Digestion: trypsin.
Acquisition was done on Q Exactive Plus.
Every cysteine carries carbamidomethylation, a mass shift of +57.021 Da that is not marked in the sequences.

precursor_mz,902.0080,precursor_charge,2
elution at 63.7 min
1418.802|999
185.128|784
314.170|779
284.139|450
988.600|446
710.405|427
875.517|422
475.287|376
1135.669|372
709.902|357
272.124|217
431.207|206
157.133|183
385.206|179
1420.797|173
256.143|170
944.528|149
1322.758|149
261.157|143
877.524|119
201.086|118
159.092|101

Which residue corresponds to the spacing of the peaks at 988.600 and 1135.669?
The gap is 147.069, which matches phenylalanine (F), residue mass 147.068.

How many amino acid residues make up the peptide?
The peptide has 16 residues.

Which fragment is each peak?
261.157 y2
475.287 y4
875.517 y8
988.600 y9
1135.669 y10
1418.802 y12
709.902 y12^2
185.128 b2
314.170 b3
385.206 b4
157.133 a2
201.086 int(AE)
256.143 int(PW-CO)
272.124 int(AEA)
284.139 int(PW)
431.207 int(PWF)
159.092 immonium W
710.405 y12^2 iso1

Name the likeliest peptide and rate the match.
{"IAEAPWFISSLITLNK": "99%"}

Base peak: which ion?
It is y12 at m/z 1418.802: the last 12 residues (PWFISSLITLNK), charge 1+.

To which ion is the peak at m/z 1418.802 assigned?
The m/z 1418.802 peak is y12, meaning the last 12 residues (PWFISSLITLNK), charge 1+.

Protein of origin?
HEAT repeat-containing protein 1 (NEZAVI_LOCUS5637, A0A9P0H440), residues 321 to 336.

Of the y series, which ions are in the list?
y2, y4, y8, y9, y10 and y12.